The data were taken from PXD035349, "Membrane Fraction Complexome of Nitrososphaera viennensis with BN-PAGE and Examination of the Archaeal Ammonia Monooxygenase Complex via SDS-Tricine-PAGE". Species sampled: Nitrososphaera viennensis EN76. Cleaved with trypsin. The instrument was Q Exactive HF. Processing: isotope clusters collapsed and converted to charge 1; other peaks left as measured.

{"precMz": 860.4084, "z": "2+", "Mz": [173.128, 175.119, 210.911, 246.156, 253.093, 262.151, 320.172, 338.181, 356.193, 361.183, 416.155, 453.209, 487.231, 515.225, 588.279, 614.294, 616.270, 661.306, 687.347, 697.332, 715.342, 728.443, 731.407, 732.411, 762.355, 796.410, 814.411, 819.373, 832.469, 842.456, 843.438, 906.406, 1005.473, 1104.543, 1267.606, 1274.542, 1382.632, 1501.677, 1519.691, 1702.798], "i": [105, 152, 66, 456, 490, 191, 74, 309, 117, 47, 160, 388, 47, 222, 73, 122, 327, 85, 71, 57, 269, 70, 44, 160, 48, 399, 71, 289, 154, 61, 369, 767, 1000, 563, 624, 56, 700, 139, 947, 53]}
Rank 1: TVHDYVVSGTYHDAR
ID confidence: high, 99%
Mass error: +0.6 ppm
Matched intensity: 82%
Backbone bonds with an ion: 12 of 14
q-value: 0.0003
Observed mass: 1718.802 Da
Stretches of unproven order: T1-V2, Y11-H12
What each peak is: 1005.473 -> y9 | 1519.691 -> y13 | 906.406 -> y8 | 1382.632 -> y12 | 1267.606 -> y11 | 1104.543 -> y10 | 253.093 -> HD internal | 246.156 -> y2 | 453.209 -> b4 | 616.270 -> b5 | 338.181 -> b3 | 819.373 -> y7 | 715.342 -> b6 | 515.225 -> VHDY internal | 416.155 -> HDY internal | 175.119 -> y1 | 1501.677 -> y13-H2O | 173.128 -> a2 | 661.306 -> y5 | 320.172 -> b3-H2O | 588.279 -> a5 | 687.347 -> a6 | 814.411 -> b7 | 697.332 -> b6-H2O | 762.355 -> y6 | 361.183 -> y3